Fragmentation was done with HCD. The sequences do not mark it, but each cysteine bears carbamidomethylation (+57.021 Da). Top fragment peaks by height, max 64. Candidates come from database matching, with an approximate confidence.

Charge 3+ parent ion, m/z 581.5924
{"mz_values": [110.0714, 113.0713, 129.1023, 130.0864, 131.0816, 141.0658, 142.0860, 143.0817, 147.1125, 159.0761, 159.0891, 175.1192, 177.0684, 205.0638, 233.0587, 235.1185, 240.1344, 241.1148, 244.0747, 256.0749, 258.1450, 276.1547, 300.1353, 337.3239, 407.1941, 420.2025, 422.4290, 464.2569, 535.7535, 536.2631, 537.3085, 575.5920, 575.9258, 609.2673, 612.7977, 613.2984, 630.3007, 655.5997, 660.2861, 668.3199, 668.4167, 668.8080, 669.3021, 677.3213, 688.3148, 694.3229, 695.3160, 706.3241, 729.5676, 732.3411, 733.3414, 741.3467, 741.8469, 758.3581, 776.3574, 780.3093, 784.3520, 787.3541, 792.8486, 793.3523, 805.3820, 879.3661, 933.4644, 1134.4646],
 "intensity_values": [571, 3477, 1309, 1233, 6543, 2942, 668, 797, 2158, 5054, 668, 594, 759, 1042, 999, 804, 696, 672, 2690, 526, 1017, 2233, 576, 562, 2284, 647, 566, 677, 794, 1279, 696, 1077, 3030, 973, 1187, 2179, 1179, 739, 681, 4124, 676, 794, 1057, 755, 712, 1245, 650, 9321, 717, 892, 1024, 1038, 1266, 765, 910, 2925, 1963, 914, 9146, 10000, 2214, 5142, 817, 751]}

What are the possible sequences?
TCEQGPHQVPWM[+15.9949]EK (prob. 0.95)

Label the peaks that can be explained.
110.0714 is H immonium; 129.1023 is y1-H2O; 130.0864 is y1-NH3; 147.1125 is y1; 159.0891 is W immonium; 244.0747 is b2-H2O; 258.1450 is y2-H2O; 276.1547 is y2; 535.7535 is y8(2+); 575.5920 is prec-H2O(3+); 575.9258 is prec-NH3(3+); 609.2673 is y4; 612.7977 is y10(2+); 668.3199 is y11-NH3(2+); 688.3148 is y5-H2O; 706.3241 is y5; 732.3411 is y12-H2O(2+); 741.3467 is y12(2+); 741.8469 is y12(2+) iso1; 805.3820 is y6; 933.4644 is y7

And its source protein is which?
Progranulin (GRN, P28799), residues 334 to 347.

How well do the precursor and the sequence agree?
Theoretical m/z 581.5924; mass error +0.1 ppm.